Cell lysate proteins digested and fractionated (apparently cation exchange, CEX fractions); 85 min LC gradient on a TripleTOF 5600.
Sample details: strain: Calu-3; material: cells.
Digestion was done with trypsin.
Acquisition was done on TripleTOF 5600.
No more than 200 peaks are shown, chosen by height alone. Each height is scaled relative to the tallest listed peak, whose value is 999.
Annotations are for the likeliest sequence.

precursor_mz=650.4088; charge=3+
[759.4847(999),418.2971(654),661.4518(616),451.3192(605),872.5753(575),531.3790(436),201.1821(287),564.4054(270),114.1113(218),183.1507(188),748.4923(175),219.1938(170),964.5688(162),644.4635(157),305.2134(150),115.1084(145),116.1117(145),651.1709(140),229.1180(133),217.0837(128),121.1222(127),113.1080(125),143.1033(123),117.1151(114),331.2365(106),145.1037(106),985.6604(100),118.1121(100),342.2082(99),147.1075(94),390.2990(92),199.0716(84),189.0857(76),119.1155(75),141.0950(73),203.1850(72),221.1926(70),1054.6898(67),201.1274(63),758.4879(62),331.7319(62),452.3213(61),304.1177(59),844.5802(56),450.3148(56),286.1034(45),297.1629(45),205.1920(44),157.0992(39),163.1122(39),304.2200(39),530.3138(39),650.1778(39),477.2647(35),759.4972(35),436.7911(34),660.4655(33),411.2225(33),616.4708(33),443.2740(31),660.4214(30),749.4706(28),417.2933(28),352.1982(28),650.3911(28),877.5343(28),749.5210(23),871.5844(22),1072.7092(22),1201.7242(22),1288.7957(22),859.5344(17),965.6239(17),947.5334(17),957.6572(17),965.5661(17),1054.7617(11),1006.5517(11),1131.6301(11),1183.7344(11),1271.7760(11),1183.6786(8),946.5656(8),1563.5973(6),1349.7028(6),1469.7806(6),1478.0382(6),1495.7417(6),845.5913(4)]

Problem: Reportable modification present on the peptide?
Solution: Yes. Mods: an iTRAQ 8-plex tag on the N-terminus and an iTRAQ 8-plex tag on K12.

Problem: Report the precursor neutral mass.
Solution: It comes to 1948.205 Da, via (m/z − 1.00728) × 3.

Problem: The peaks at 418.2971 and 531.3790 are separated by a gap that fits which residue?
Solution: That is a gap of 113.0819, so it matches leucine or isoleucine (L/I) (residue mass 113.0841).

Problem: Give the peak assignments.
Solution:
- y1 +K[+304.2054], 451.3192
- y2 +I, 564.4054
- y3 +P, 661.4518
- y3++, 331.2365
- y4 +S, 748.4923
- y5 +E, 877.5343
- y6 +S, 964.5688
- b1 +[+304.2054]-I, 418.2971
- b2 +I, 531.3790
- b3 +L, 644.4635
- b4 +D, 759.4847
- b5 +L, 872.5753
- b6 +I, 985.6604
- b7 +S, 1072.7092
- b8 +E, 1201.7242
- y5-H2O, 859.5344
- y6-H2O, 946.5656
- y6-NH3, 947.5334
- y7-H2O++, 530.3138
- b7-H2O, 1054.6898
- b8-H2O, 1183.7344
- a1, 390.2990
- a3, 616.4708
- a5, 844.5802
- int(SE-CO), 189.0857
- int(SE-H2O), 199.0716
- int(SE), 217.0837
- int(LD), 229.1180
- tag ion, 305.2134
- tag reporter, 113.1080
- tag reporter, 114.1113
- tag reporter, 115.1084
- tag reporter, 116.1117
- tag reporter, 117.1151
- tag reporter, 118.1121
- tag reporter, 119.1155
- tag reporter, 121.1222
- y1 isotope, 452.3213
- a5 isotope, 845.5913
- y6 isotope, 965.5661

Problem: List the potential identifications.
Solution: [+304.2054]-IILDLISESPIK[+304.2054]
Confidence: 0.99

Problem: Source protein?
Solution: Heterogeneous nuclear ribonucleoprotein K (HNRNPK, P61978), residues 208 to 219.

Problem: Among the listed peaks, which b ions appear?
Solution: b1, b2, b3, b4, b5, b6, b7 and b8.

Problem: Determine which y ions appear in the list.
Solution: y1, y2, y3, y4, y5 and y6.